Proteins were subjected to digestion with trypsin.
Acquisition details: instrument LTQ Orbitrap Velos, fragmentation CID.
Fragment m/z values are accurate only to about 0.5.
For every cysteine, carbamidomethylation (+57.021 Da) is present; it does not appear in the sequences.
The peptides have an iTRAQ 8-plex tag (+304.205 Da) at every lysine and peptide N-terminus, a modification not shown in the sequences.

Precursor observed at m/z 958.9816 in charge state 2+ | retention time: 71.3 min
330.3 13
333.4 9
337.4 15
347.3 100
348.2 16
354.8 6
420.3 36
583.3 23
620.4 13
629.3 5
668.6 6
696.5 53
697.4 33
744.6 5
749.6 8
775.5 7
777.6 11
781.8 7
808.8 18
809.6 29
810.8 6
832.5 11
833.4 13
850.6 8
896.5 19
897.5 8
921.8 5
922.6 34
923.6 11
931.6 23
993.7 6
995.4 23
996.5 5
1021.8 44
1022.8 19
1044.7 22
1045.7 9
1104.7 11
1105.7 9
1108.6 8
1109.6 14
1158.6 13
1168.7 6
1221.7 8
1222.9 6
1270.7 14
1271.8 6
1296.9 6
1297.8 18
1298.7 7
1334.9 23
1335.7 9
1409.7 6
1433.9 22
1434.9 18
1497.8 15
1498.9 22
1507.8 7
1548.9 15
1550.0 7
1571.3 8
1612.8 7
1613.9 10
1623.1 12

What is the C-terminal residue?
R (arginine).

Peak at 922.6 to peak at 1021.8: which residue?
The observed gap, 99.2, agrees with the residue mass of valine (V), 99.1.

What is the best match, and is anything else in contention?
DYLLLVM[+15.9949]EGTDDGR, very strong, 99%

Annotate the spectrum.
- y3-NH3, 330.3
- y3, 347.3
- b1, 420.3
- b2, 583.3
- y6, 620.4
- a3, 668.6
- b3, 696.5
- y13²⁺ or y7, 749.6
- b4, 809.6
- y8, 896.5
- y8 13C, 897.5
- b5, 922.6
- b5 13C, 923.6
- a6, 993.7
- y9, 995.4
- y9 13C, 996.5
- b6, 1021.8
- b6 13C, 1022.8
- y10, 1108.6
- b7, 1168.7
- y11, 1221.7
- y11 13C, 1222.9
- b8, 1297.8
- b8 13C, 1298.7
- y12, 1334.9
- y12 13C, 1335.7
- y13, 1497.8

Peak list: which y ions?
y3, y6, y8, y9, y10, y11, y12 and y13.

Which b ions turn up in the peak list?
b1, b2, b3, b4, b5, b6, b7 and b8.